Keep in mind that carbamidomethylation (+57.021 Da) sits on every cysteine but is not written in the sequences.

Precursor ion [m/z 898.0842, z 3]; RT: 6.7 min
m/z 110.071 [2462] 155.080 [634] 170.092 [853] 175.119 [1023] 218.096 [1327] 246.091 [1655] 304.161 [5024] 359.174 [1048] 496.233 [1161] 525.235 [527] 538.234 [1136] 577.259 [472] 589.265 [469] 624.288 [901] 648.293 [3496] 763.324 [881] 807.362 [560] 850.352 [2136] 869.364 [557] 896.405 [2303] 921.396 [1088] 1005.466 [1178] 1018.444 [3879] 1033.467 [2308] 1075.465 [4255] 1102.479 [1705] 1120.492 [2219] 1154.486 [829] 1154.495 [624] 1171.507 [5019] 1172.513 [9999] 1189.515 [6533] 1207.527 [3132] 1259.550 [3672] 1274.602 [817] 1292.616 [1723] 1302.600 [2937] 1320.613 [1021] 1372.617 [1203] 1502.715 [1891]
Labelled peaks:
ion	m/z
imm H	110.07
int(PG)	155.08
y1	175.12
a2	218.10
b2	246.09
y2	304.16
b3	359.17
b4	496.23
y11++	538.23
y5	577.26
b5	624.29
y6	648.29
y7	763.32
b7-H2O	807.36
y8	850.35
b8	896.41
y9	921.40
a9	1005.47
y10	1018.44
b9	1033.47
y11	1075.47
b10-H2O	1102.48
b10	1120.49
y12-H2O	1154.50
y12	1172.51
b11-H2O	1189.52
b11	1207.53
y13	1259.55
a12	1292.62
b12-H2O	1302.60
b12	1320.61
b14-H2O	1502.72
Proposed peptides: {"NMLHQSNAHSSILSPGPASDASADER": "firm"}
Mods: none | Theoretical neutral mass: 2691.2307 Da | Error: +0.0 ppm | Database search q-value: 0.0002 | Neutral mass: 2691.231 Da

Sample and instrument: The data also served to build spectral libraries for DIA and PRM assays of SARS-CoV-2 proteins. Proteins were subjected to digestion with trypsin. Mass spectrometer: Orbitrap Fusion Lumos.